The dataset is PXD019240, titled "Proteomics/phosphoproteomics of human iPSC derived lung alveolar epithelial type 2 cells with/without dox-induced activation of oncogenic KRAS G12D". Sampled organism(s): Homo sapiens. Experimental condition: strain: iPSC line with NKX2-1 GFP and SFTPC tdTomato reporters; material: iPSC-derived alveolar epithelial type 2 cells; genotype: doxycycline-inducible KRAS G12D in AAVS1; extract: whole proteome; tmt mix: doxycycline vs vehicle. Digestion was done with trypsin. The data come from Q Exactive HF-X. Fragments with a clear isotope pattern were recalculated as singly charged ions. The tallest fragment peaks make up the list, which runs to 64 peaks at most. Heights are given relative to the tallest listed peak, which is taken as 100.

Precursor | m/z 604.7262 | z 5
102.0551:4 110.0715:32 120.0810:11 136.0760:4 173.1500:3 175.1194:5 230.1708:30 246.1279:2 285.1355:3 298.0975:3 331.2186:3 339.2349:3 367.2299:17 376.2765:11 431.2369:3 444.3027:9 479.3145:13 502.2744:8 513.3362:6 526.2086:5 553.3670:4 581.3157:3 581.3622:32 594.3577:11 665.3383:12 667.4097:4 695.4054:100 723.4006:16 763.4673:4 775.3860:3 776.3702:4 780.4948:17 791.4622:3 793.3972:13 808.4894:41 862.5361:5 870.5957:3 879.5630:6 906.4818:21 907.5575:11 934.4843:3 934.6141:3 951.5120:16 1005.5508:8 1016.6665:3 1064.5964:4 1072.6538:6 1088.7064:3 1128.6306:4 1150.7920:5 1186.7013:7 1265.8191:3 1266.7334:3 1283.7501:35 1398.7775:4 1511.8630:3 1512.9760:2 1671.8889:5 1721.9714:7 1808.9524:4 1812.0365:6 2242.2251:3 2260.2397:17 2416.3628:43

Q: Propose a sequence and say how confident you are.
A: [TMT6plex]-HLNEIDLFHC[Carbamidomethyl]IDPNDSK[TMT6plex]HK[TMT6plex]
Est. probability: 0.99

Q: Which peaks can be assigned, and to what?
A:
mz,ion
376.2765,y1 +K[TMT6plex]
513.3362,y2 +H
870.5957,y3 +K[TMT6plex]
479.3145,y4++ +S
1072.6538,y5 +D
1186.7013,y6 +N
1283.7501,y7 +P
1398.7775,y8 +D
1511.8630,y9 +I
1671.8889,y10 +C[Carbamidomethyl]
1808.9524,y11 +H
367.2299,b1 +[TMT6plex]-H
594.3577,b3 +LN
723.4006,b4 +E
951.5120,b6 +ID
1064.5964,b7 +L
1266.7334,y7-NH3
934.4843,b6-NH3
339.2349,a1
695.4054,a4
526.2086,internal-HC[Carbamidomethyl]ID
102.0551,imm. E
110.0715,imm. H
120.0810,imm. F
230.1708,intact tag

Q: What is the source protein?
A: Prostaglandin E synthase 3 (PTGES3, Q15185), residues 49 to 67.

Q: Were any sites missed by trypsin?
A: 1 altogether: after K17.